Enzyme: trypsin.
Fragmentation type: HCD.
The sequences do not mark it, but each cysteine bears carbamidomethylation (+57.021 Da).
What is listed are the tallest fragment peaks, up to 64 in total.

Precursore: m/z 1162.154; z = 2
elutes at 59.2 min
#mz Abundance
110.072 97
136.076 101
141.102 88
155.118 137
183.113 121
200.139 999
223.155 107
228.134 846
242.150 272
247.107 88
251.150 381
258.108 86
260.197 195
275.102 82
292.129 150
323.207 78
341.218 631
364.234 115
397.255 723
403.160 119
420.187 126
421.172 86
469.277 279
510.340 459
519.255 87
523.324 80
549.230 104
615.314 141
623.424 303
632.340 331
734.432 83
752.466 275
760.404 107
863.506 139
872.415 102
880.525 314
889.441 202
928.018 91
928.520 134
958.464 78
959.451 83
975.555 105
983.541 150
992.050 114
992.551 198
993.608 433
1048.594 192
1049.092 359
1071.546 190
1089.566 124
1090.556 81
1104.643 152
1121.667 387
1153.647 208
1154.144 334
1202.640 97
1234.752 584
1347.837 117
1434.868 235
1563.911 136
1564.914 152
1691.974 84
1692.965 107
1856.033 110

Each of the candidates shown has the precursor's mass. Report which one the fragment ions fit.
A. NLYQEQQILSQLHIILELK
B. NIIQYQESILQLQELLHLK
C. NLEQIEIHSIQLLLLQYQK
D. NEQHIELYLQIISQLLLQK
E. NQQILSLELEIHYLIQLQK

B

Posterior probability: 0.99
Marked peaks: 110.072 imm(H) | 136.076 imm(Y) | 200.139 a2 | 223.155 LH-28 internal | 228.134 b2 | 242.150 IQ internal | 251.150 LH internal | 258.108 QE internal | 260.197 y2 | 292.129 QY internal | 323.207 b3-18 | 341.218 b3 | 364.234 LLH internal | 397.255 y3 | 403.160 YQE-18 internal | 420.187 QYQ internal | 421.172 YQE internal | 469.277 b4 | 510.340 y4 | 549.230 QYQE internal | 615.314 b5-17 | 623.424 y5 | 632.340 b5 | 752.466 y6 | 760.404 b6 | 863.506 y7-17 | 872.415 b7-17 | 880.525 y7 | 889.441 b7 | 928.018 y15^2+ | 928.520 y15^2+ 13C | 958.464 b8-18 | 959.451 b8-17 | 983.541 y16-17^2+ | 992.050 y16^2+ | 992.551 y16^2+ 13C | 993.608 y8 | 1048.594 y17^2+ | 1049.092 y17^2+ 13C | 1071.546 b9-18 | 1089.566 b9 | 1104.643 y9-17 | 1121.667 y9 | 1153.647 prec-17^2+ | 1154.144 prec-17^2+ 13C | 1202.640 b10 | 1234.752 y10 | 1347.837 y11 | 1434.868 y12 | 1563.911 y13 | 1564.914 y13 13C | 1691.974 y14 | 1692.965 y14 13C